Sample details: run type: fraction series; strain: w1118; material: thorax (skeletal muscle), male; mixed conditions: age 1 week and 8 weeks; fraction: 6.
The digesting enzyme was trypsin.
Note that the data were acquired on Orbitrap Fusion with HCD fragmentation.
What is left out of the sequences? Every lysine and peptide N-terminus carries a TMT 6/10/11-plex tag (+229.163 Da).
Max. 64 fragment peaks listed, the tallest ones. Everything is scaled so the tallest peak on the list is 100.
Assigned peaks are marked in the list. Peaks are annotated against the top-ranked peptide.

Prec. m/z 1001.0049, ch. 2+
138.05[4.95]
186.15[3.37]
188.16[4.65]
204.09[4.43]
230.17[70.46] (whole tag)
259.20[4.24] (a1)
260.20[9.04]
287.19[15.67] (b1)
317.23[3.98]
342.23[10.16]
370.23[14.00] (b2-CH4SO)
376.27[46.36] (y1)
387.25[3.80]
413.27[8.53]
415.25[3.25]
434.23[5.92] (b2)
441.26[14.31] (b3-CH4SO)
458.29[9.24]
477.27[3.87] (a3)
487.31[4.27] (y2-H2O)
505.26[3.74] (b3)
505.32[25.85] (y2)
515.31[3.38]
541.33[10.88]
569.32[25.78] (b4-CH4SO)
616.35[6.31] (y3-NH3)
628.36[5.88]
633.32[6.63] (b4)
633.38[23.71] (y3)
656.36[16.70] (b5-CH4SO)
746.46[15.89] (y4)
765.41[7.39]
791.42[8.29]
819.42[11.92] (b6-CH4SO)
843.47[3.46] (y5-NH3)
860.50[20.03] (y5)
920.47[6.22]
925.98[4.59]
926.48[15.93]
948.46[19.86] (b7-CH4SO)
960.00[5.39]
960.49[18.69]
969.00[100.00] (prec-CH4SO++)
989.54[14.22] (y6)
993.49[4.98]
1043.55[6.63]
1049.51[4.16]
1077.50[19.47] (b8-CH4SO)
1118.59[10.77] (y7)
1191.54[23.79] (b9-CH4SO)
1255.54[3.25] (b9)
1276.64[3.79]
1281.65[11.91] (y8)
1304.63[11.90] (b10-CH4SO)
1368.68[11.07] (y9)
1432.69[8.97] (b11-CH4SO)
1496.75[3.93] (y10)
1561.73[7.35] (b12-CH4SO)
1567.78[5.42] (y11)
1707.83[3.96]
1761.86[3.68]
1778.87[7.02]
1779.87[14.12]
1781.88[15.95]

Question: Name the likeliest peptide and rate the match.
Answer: GM[Oxidation]AQSYEENLQEK
Confidence: very high

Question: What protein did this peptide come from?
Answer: Titin (sls, Q9I7U4), residues 4304 to 4316; the same sequence is also encoded elsewhere (other genes: 1).